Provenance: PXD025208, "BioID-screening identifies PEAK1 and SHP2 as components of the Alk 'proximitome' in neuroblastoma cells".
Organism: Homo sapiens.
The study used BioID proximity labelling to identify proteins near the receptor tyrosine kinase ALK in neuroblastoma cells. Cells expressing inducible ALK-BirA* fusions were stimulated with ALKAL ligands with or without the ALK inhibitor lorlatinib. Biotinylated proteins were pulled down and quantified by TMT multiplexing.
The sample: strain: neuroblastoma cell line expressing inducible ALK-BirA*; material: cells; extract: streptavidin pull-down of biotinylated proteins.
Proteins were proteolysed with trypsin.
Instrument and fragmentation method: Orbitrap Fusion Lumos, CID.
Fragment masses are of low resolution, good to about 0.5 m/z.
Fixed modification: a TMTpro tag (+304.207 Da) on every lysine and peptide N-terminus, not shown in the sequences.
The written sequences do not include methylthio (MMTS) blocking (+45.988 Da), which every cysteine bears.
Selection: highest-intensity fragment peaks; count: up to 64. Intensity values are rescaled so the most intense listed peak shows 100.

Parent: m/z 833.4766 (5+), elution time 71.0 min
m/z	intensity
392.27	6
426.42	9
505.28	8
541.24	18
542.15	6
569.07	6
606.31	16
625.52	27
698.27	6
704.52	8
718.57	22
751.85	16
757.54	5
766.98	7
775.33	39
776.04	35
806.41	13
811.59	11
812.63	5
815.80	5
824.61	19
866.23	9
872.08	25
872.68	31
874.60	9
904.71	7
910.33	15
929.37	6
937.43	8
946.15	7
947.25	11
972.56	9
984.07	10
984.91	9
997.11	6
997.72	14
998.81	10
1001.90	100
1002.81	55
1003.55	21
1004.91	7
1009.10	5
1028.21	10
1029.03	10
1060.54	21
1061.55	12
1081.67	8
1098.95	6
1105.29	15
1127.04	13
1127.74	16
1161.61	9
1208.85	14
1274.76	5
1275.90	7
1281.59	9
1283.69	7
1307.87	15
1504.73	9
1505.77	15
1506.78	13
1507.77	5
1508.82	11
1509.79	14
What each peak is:
1081.67	y4
757.54	y5^2+ +K
946.15	y8^2+ +FTE
1127.04	y11^2+ +GSW[Dioxidation]
751.85	y11^3+
1208.85	y12^2+ +Y
806.41	y12^3+
1307.87	y14^2+ +PT
910.33	y15^3+ +N
972.56	y16^3+ +W
1105.29	y20^3+
426.42	b2^2+ +NK
569.07	b5^2+ +PTS
625.52	b6^2+ +L
718.57	b7^2+ +W
775.33	b8^2+ +N
874.60	b10^2+ +PT
1028.21	b13^2+ +YGS
947.25	b11-H2O^2+
Possible identities:
#1 NKPTSLWNPTYGSW[Dioxidation]FTEKPTKK (0.90)
Theoretical neutral mass: 4162.3534 Da; Bond coverage: 11 of 21; Protein: ALK tyrosine kinase receptor (ALK, Q9UM73); Position in protein: 1497-1518; Protein's organism: Homo sapiens; Order not fixed by the main ion series: N1-K2, P3-S5, P9-T10, G12-S13, F15-E17, P19-K22